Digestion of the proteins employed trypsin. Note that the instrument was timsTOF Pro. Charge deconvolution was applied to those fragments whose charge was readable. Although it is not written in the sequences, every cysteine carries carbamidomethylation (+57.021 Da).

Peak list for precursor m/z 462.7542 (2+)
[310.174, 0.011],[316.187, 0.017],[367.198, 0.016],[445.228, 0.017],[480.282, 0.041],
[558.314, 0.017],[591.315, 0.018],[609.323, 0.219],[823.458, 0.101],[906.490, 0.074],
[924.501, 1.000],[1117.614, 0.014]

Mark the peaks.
{"310.174": "y2", "367.198": "y3", "480.282": "y4", "609.323": "y5", "823.458": "y6", "316.187": "b2", "445.228": "b3", "558.314": "b4", "591.315": "y5-H2O", "924.501": "precursor"}

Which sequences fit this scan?
TK[hydroxyisobutyryl]ELGYK, 0.90

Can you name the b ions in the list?
b2, b3 and b4.

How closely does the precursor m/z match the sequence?
Theoretical m/z = 462.7555, thus error = -2.8 ppm.

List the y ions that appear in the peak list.
y2, y3, y4, y5 and y6.